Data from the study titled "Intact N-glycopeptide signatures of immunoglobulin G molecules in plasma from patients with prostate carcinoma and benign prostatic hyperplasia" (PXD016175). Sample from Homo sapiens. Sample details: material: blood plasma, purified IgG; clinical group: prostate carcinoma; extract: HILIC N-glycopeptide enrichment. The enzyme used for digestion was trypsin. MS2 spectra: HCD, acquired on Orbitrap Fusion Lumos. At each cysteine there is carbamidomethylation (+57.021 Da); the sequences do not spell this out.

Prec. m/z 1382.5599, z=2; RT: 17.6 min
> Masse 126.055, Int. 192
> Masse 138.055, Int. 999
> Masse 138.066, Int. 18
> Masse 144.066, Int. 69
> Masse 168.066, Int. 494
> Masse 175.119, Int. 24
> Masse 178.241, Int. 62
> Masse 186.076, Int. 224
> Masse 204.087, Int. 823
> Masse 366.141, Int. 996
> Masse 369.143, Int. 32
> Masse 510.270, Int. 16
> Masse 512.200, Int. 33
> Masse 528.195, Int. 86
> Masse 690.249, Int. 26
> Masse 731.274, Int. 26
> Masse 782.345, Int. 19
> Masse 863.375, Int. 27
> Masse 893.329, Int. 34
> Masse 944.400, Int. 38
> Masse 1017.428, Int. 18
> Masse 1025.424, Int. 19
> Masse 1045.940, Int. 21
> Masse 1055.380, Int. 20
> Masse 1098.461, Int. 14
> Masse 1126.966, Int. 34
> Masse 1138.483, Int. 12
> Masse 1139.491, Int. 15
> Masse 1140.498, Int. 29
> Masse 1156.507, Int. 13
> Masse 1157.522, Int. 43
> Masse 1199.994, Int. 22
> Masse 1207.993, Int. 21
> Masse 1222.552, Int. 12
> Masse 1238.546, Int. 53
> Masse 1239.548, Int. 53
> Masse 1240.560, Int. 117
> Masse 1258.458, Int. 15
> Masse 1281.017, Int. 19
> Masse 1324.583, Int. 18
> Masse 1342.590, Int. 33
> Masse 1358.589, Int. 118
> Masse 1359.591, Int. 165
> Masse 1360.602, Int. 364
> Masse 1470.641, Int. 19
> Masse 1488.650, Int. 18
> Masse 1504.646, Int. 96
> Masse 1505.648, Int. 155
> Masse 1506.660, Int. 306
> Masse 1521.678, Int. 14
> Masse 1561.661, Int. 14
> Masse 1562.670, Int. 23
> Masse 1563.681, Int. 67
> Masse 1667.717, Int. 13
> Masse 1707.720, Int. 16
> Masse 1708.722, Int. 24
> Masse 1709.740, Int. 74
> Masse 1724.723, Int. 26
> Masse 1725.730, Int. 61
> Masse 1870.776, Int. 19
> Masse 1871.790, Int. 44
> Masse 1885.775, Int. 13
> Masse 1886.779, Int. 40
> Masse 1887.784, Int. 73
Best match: EEQFN[+1606.5867]STFR
Probability correct: 0.90
Intensity explained: 74% | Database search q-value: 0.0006 | Organism: Homo sapiens | Neutral mass: 2763.105 Da | Residues the ladder does not order: E1-N5, S6-F8
Assigned peaks: 175.119 -> y1, 510.270 -> y4, 369.143 -> b3-H2O, 138.055 -> HexNAc fragment oxonium, 144.066 -> HexNAc fragment oxonium, 168.066 -> HexNAc-2H2O oxonium, 186.076 -> HexNAc-H2O oxonium, 204.087 -> HexNAc oxonium, 366.141 -> HexHexNAc oxonium, 512.200 -> HexHexNAcFuc oxonium, 528.195 -> Hex2HexNAc oxonium, 782.345 -> Y2(2+), 863.375 -> Y3(2+), 944.400 -> Y4(2+), 1025.424 -> Y5(2+), 1157.522 -> Y0, 1360.602 -> Y1, 1506.660 -> Y1+Fuc, 1563.681 -> Y2, 1709.740 -> Y2+Fuc, 1725.730 -> Y3, 1887.784 -> Y4